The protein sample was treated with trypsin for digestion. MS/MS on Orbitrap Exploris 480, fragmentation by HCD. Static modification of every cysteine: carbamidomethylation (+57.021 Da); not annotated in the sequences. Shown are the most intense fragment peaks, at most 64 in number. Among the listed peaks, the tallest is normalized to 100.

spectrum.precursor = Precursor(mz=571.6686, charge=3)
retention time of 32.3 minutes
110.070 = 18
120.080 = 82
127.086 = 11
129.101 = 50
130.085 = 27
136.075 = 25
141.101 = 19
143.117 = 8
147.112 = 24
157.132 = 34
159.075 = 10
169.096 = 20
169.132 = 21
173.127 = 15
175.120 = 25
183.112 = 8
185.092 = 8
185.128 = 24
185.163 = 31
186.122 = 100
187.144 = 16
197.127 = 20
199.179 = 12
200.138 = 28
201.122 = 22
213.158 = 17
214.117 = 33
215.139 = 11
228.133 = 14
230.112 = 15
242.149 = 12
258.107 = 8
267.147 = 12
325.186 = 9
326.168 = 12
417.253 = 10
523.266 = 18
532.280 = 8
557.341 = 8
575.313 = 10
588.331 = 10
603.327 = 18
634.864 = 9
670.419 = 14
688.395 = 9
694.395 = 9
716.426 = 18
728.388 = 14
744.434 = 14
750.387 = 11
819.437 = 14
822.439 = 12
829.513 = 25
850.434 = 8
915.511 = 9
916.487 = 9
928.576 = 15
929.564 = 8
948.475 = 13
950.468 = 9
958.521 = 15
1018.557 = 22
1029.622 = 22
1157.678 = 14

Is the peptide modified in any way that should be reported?
No, none.

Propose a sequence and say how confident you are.
NVLTQQTVLLQEAKK
Confidence in the match: 99%

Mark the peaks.
y1-H2O 129.101
y1-NH3 130.085
y1 147.112
a2 186.122
b2 214.117
y11-NH3²⁺ 634.864
y6 716.426
y7 829.513
y8 928.576
y9 1029.622
y10 1157.678

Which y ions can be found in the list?
y1, y6, y7, y8, y9 and y10.

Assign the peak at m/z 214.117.
m/z 214.117 is assigned as b2, that is, the first 2 residues (NV), charge 1+.

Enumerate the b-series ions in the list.
b2.